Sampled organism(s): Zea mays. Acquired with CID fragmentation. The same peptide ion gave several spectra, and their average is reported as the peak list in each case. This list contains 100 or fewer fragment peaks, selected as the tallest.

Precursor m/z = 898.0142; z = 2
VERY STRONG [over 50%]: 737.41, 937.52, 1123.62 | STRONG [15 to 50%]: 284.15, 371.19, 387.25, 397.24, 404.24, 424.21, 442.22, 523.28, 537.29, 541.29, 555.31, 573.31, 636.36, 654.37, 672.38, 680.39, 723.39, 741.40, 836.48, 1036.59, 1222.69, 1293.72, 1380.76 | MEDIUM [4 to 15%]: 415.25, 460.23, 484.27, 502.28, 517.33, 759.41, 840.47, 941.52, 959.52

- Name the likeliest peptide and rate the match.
  LSTISAVSVTVGYLSGIK
Conf.: secure
Alternatives: nothing close

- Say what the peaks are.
  404.24 = y4 | 517.33 = y5 | 680.39 = y6 | 737.41 = y7 | 836.48 = y8 | 937.52 = y9 | 1036.59 = y10 | 1123.62 = y11 | 1222.69 = y12 | 1293.72 = y13 | 1380.76 = y14 | 415.25 = b4 | 502.28 = b5 | 573.31 = b6 | 672.38 = b7 | 759.41 = b8 | 959.52 = b10 | 284.15 = b3-H2O | 397.24 = b4-H2O | 484.27 = b5-H2O | 555.31 = b6-H2O | 654.37 = b7-H2O | 741.40 = b8-H2O | 840.47 = b9-H2O | 941.52 = b10-H2O | 387.25 = a4

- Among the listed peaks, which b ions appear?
  b4, b5, b6, b7, b8 and b10.